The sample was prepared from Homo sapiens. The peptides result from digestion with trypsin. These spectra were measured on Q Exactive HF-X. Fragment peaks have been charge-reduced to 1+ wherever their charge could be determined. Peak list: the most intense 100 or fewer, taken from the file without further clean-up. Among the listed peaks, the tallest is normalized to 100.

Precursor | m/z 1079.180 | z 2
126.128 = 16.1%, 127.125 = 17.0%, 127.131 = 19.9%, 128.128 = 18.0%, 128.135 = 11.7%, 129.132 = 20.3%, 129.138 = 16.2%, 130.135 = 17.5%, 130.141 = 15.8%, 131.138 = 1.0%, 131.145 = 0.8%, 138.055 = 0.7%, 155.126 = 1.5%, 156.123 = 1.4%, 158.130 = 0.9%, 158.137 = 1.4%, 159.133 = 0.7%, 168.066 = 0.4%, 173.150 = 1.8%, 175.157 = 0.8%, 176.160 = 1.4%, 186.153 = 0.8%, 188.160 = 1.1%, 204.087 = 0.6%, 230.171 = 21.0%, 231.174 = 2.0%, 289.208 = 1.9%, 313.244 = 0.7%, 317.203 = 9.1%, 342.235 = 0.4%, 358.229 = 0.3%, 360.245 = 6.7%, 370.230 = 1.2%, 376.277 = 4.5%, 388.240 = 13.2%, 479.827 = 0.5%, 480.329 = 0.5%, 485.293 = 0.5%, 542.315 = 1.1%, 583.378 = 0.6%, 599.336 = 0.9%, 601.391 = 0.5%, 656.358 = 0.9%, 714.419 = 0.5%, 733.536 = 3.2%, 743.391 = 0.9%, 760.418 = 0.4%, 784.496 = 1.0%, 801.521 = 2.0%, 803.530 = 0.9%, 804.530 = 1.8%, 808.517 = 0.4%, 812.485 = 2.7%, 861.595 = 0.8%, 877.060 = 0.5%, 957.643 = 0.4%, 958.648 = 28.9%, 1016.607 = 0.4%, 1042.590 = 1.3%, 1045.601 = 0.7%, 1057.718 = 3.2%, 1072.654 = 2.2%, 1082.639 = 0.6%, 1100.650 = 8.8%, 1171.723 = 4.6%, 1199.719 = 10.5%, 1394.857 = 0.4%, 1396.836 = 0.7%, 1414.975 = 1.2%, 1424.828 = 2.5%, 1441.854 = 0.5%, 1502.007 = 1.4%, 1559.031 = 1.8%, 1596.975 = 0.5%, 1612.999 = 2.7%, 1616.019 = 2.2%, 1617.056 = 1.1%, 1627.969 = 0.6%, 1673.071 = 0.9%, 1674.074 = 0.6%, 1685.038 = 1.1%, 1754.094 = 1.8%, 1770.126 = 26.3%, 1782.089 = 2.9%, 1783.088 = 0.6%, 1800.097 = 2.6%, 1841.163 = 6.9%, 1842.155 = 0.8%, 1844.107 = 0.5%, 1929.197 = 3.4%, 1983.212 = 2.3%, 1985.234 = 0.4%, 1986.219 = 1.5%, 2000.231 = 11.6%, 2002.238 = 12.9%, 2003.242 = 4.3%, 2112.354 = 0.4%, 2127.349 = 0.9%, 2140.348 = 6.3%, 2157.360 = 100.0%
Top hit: [+229.1629]-SAPGGGSK[+229.1629]VPQK[+229.1629]K[+229.1629]
ID confidence: secure, 99%
Modifications: a TMT 6/10/11-plex tag on the N-terminus, a TMT 6/10/11-plex tag on K8, a TMT 6/10/11-plex tag on K12 and a TMT 6/10/11-plex tag on K13
Elemental formula: C85[13C]16H173N21[15N]4O25
Explained intensity: 84%
Bond coverage: 12 of 12
Explained peaks:
* 126.128 = reporter ion
* 127.125 = reporter ion
* 127.131 = reporter ion
* 128.128 = reporter ion
* 128.135 = reporter ion
* 129.132 = reporter ion
* 129.138 = reporter ion
* 130.135 = reporter ion
* 130.141 = reporter ion
* 131.138 = reporter ion
* 131.145 = reporter ion
* 230.171 = tag ion
* 231.174 = tag ion isotope
* 289.208 = a1
* 317.203 = b1
* 360.245 = a2
* 370.230 = b2-H2O
* 376.277 = y1
* 388.240 = b2
* 485.293 = b3
* 542.315 = b4
* 583.378 = int(PQK[+229.1629])
* 599.336 = b5
* 601.391 = int(GSK[+229.1629]V)
* 656.358 = b6
* 733.536 = y2
* 743.391 = b7
* 861.595 = y3
* 877.060 = y11-NH3^2+
* 958.648 = y4
* 1057.718 = y5
* 1072.654 = a8
* 1082.639 = b8-H2O
* 1100.650 = b8
* 1171.723 = a9
* 1199.719 = b9
* 1396.836 = a11
* 1414.975 = y6
* 1424.828 = b11
* 1502.007 = y7
* 1559.031 = y8
* 1673.071 = y10
* 1674.074 = y10 isotope
* 1754.094 = a12
* 1770.126 = y11
* 1782.089 = b12
* 1783.088 = b12 isotope
* 1841.163 = y12
* 1842.155 = y12 isotope
* 2157.360 = p